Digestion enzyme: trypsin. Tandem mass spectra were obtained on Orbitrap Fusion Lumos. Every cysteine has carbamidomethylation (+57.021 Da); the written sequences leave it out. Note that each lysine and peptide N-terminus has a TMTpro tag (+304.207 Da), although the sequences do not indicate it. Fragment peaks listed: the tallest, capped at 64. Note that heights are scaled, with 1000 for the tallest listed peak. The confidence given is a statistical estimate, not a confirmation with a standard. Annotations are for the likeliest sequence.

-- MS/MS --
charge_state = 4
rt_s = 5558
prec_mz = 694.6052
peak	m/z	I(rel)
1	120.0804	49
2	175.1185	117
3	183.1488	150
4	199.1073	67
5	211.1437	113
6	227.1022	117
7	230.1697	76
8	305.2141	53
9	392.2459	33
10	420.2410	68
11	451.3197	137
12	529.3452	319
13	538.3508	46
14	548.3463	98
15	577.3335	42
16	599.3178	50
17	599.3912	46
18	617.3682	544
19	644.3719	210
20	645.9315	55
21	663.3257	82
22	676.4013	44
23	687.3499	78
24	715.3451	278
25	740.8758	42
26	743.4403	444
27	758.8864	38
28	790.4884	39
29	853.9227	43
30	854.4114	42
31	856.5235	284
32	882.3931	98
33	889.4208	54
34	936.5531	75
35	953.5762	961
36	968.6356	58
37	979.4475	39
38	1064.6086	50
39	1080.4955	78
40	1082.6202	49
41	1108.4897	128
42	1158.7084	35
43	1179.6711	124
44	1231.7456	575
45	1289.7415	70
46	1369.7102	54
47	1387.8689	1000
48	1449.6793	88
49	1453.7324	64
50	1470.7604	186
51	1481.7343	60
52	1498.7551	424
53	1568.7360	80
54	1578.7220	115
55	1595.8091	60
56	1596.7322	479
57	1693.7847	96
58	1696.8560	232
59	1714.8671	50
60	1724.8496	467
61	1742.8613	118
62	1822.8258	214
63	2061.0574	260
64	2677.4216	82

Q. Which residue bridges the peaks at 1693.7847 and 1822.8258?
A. Taking the difference yields 129.0411, in agreement with glutamate (E), residue mass 129.0426.

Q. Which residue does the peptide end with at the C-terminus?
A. Arginine (R).

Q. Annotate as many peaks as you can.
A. 175.1185 y1 | 529.3452 y4 | 644.3719 y5 | 743.4403 y6 | 856.5235 y7 | 953.5762 y8 | 1082.6202 y9 | 1179.6711 y10 | 2061.0574 y18 | 392.2459 b1 | 548.3463 b2 | 715.3451 b3 | 1596.7322 b11 | 1693.7847 b12 | 1822.8258 b13 | 936.5531 y8-NH3 | 1064.6086 y9-H2O | 617.3682 b3-H3PO4 | 599.3178 b8-H3PO4++ | 1369.7102 b10-H3PO4 | 1449.6793 b10-H2O | 1498.7551 b11-H3PO4 | 1578.7220 b11-H2O | 1724.8496 b13-H3PO4 | 687.3499 a3 | 1568.7360 a11 | 183.1488 internal PL-CO | 199.1073 internal EP-CO | 211.1437 internal PL | 227.1022 internal EP | 305.2141 cleaved tag

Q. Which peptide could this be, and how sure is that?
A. SRS[Phospho]PPDRDATEPEPLVDQLIR [near certain]